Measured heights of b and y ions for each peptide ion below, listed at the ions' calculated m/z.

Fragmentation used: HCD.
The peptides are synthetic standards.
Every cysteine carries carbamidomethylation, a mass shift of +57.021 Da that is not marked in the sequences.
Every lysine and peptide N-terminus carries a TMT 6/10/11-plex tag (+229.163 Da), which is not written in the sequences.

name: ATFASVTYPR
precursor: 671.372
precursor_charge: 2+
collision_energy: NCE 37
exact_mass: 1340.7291
mz: [175.119,272.172,301.207,402.255,435.235,536.283,549.323,620.361,635.351,707.393,722.383,793.420,806.461,907.509,940.489,1041.536,1167.625]
intensity: [100.0,30.0,21.0,15.0,5.0,6.0,14.0,23.0,6.0,34.0,9.0,9.0,20.0,22.0,9.0,15.0,6.0]
label: ["y1","y2","b1","b2","y3","y4","b3","b4","y5","b5","y6","y7","b6","b7","y8","y9","b9"]

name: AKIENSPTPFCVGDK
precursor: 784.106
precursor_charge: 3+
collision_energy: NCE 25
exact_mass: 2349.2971
mz: [301.207,329.736,376.276,386.278,404.215,450.800,477.749,491.303,507.821,526.276,548.324,551.337,599.863,625.326,647.393,650.387,658.465,668.842,698.914,771.549,772.448,807.423,852.463,900.592,901.997,930.508,954.492,988.022,1014.635,1025.556,1051.544,1101.667,1152.592,1249.645,1299.767,1336.677,1450.720]
intensity: [1.2,2.4,32.5,2.4,3.6,12.0,1.2,6.0,10.8,55.4,43.4,39.8,4.8,15.7,20.5,100.0,1.2,4.8,1.2,1.2,22.9,22.9,20.5,3.6,14.5,6.0,8.4,27.7,6.0,1.2,45.8,14.5,3.6,9.6,20.5,2.4,2.4]
label: ["b1","b2^2","y1","b3^2","y5^2","b4^2","y6^2","y2","b5^2","y7^2","y3","b6^2","b7^2","y9^2","y4","b8^2","b2","y10^2","b9^2","b3","b10^2","y5","b11^2","b4","b12^2","b13^2","y6","b14^2","b5","y14^2","y7","b6","y8","y9","b8","y10","y11"]

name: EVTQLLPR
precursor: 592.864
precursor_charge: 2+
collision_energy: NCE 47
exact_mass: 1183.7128
mz: [175.119,272.172,359.213,385.256,458.281,498.340,559.329,626.398,687.387,727.446,800.472,826.515]
intensity: [36.0,51.0,59.0,12.0,41.0,7.0,54.0,4.0,100.0,10.0,20.0,17.0]
label: ["y1","y2","b1","y3","b2","y4","b3","y5","b4","y6","b5","y7"]

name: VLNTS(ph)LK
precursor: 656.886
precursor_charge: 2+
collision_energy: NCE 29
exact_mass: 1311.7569
mz: [329.239,376.276,442.323,489.360,556.366,824.412,871.449,984.533]
intensity: [100.0,77.0,41.0,91.0,31.0,4.0,7.0,9.0]
label: ["b1","y1","b2","y2","b3","b5","y5","y6"]

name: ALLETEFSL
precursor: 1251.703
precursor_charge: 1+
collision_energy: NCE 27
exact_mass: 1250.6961
mz: [301.207,414.291,527.375,656.418,757.466,838.419,886.508,951.503,1033.577,1120.609]
intensity: [20.0,41.0,50.0,80.0,44.0,1.0,100.0,3.0,82.0,52.0]
label: ["b1","b2","b3","b4","b5","y7","b6","y8","b7","b8"]

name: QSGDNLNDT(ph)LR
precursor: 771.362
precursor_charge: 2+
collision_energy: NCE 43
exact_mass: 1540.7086
mz: [175.119,288.203,358.229,445.261,502.282,617.309,731.352,844.436,958.479,1073.506]
intensity: [100.0,55.0,57.0,16.0,11.0,60.0,74.0,13.0,11.0,12.0]
label: ["y1","y2","b1","b2","b3","b4","b5","b6","b7","b8"]

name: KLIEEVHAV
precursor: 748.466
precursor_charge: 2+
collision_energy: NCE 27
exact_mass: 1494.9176
mz: [326.182,425.251,471.823,536.344,554.293,585.879,587.428,654.408,683.336,689.927,700.512,813.596,942.639,1071.681,1170.750]
intensity: [24.0,5.0,1.0,10.0,2.0,31.0,2.0,100.0,1.0,79.0,2.0,2.0,3.0,10.0,18.0]
label: ["y3","y4","b4^2","b5^2","y5","b6^2","b1","b7^2","y6","b8^2","b2","b3","b4","b5","b6"]